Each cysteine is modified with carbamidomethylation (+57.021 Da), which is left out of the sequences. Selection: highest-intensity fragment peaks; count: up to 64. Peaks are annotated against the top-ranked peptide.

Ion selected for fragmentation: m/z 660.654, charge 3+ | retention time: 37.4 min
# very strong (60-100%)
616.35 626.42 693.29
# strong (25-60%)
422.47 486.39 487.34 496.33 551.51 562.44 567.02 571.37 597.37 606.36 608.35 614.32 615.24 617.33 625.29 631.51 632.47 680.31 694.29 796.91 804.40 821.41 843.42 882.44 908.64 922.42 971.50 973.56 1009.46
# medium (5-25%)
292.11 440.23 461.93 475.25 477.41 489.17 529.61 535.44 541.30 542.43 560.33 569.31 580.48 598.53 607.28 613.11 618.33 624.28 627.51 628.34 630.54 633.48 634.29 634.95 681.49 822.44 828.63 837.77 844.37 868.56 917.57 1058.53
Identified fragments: 475.25: y5 | 606.36: y6 +M | 693.29: y7 +S | 821.41: y8 +Q | 922.42: y9 +T | 461.93: y9^2+ | 1009.46: y10 +S | 569.31: y11^2+ +Q | 680.31: b6 | 843.42: b7 +Y | 422.47: b7^2+ | 971.50: b8 +Q | 486.39: b8^2+ | 1058.53: b9 +S | 529.61: b9^2+ | 580.48: b10^2+ +T | 796.91: b14^2+ | 917.57: b17^2+ +VAA | 804.40: y8-17 | 908.64: b17-18^2+ | 607.28: y6 M+1 | 681.49: b6 M+1 | 694.29: y7 M+1 | 844.37: b7 M+1
Peptide: AHQETLYQSTQSMSVAAK, 0.99
PTMs: none; Formula: C83H134N24O30S; Monoisotopic mass: 1978.9418 Da; Explained intensity: 43%; Cleavages seen: 10 of 17; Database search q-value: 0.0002; Protein match: Leucine-rich repeat protein (TCDM_06378, V5BC30); Species: Trypanosoma cruzi; Neutral mass: 1978.940 Da; Order not fixed by the main ion series: A1-L6, V15-A17

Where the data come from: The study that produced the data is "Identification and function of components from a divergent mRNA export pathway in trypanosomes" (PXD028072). The analysed material came from Trypanosoma cruzi Dm28c. Recorded for this sample: strain: Dm28c; genotype: wild type. Enzyme: trypsin. Spectra were acquired on LTQ Orbitrap XL ETD. The fragment scans are low resolution (about ±0.5 m/z).